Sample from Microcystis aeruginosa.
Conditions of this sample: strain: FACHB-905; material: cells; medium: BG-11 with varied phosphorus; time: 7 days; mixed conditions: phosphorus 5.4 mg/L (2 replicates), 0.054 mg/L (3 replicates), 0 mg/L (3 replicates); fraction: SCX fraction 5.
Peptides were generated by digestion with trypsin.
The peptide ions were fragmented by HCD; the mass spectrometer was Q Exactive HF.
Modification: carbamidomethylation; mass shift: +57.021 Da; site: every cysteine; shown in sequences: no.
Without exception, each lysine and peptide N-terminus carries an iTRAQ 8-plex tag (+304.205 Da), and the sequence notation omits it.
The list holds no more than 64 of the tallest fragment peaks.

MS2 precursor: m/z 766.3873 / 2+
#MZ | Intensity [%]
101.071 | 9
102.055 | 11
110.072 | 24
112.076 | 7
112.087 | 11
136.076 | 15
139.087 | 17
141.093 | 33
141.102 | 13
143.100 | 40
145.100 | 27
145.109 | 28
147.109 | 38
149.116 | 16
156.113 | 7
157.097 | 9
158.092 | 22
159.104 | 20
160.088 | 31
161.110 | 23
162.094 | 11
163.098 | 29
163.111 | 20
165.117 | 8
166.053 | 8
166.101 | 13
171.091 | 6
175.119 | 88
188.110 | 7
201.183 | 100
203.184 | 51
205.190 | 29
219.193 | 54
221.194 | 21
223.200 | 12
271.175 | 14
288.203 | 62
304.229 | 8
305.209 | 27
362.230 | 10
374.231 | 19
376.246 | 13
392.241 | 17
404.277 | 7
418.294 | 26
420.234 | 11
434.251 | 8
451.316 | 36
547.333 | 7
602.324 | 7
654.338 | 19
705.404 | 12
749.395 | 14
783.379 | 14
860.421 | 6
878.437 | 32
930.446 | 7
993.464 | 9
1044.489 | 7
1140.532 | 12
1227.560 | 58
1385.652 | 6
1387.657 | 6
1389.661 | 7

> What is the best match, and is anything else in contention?
1. SFN(deam)EFNAELR: 99%

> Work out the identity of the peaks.
immonium E 102.055
immonium R-17 112.087
y1-17 158.092
y1 175.119
y2-17 271.175
y2 288.203
b1 392.241
y5 602.324
b3 654.338
y6 749.395
b4 783.379
y7-18 860.421
y7 878.437
b5 930.446
y8 993.464
b6 1044.489
y9 1140.532
b8-17 1227.560